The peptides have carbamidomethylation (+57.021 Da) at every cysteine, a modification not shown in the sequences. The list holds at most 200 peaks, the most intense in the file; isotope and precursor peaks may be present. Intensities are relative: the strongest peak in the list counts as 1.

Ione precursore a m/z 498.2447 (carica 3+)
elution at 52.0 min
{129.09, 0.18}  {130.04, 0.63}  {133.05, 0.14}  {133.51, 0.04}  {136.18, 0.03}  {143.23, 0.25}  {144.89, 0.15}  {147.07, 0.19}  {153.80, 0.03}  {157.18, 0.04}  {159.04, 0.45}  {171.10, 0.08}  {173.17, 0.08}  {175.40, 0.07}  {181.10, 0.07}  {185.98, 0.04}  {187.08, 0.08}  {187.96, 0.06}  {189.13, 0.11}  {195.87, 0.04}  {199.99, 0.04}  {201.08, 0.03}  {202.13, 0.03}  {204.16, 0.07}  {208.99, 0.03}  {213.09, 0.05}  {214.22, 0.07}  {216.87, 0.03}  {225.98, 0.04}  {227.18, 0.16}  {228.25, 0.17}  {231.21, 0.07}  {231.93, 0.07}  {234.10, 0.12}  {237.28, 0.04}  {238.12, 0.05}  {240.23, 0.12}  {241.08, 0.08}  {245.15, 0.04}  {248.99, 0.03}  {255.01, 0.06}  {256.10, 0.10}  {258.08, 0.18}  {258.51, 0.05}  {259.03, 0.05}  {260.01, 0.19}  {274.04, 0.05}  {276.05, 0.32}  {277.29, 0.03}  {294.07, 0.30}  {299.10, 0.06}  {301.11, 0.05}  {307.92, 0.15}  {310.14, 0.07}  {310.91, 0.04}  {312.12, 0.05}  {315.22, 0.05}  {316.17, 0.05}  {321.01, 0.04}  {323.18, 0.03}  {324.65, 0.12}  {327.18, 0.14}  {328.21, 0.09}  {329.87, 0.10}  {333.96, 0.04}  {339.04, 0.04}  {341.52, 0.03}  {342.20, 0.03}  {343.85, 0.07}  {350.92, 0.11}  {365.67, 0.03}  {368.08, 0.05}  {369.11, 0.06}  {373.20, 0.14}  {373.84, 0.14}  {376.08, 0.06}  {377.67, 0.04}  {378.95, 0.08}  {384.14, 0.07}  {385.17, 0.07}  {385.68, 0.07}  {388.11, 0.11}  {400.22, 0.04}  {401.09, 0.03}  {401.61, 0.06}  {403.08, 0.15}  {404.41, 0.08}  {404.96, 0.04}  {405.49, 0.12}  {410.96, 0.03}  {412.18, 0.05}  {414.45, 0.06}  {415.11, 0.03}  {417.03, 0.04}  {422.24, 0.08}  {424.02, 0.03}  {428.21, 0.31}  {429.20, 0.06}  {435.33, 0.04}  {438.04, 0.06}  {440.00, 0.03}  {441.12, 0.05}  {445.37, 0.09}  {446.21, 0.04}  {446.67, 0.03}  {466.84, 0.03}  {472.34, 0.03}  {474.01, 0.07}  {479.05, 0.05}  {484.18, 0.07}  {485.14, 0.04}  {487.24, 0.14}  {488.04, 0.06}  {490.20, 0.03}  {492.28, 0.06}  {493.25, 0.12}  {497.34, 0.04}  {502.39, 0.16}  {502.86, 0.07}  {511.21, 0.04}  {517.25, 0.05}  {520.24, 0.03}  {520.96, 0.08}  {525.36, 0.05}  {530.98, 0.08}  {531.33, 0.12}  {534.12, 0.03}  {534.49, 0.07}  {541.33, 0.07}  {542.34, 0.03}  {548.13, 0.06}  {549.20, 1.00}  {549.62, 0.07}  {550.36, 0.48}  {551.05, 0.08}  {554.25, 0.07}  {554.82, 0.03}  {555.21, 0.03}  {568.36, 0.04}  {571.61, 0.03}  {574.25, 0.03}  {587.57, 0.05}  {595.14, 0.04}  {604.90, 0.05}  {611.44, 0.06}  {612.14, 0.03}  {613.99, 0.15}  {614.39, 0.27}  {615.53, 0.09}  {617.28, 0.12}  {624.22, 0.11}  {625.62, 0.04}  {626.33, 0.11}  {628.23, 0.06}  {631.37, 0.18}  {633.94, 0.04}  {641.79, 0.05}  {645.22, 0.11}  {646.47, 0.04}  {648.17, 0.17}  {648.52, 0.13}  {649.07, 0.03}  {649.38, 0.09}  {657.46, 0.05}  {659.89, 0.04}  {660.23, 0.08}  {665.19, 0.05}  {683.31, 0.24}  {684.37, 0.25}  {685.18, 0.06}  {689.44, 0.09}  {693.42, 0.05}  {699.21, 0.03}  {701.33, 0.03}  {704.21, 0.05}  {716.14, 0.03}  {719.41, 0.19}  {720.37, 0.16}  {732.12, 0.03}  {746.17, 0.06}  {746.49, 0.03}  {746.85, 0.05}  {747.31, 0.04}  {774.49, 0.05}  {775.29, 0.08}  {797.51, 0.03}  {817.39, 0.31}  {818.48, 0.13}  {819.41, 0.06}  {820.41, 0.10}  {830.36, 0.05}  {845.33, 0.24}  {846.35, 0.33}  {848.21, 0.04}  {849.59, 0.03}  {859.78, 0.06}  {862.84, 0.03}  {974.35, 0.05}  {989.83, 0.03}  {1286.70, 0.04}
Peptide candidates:
  ARVTWCAVGSEEK	99%
Mods: only the fixed ones; Molecular formula: C63H101N19O21S; Monoisotopic mass: 1491.7140 Da; Mass error: -1.2 ppm; Bond coverage: 9 of 12; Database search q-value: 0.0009; Neutral mass: 1491.712 Da
Marked peaks: 549.20 = y5+; 159.04 = W immonium; 276.05 = y2+; 428.21 = b4+; 614.39 = b5+; 845.33 = b7+; 719.41 = y7+; 147.07 = y1+; 129.09 = y1-H2O+; 258.08 = y2-H2O+; 228.25 = b2+; 648.17 = y6+; 307.92 = b5++; 327.18 = b3+; 324.65 = y6++; 388.11 = y3-NH3+ or b6++; 615.53 = b5+ M+1; 429.20 = b4+ M+1

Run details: organism=Mus musculus. The proteins underwent trypsin digestion. Fragment m/z values are accurate only to about 0.5.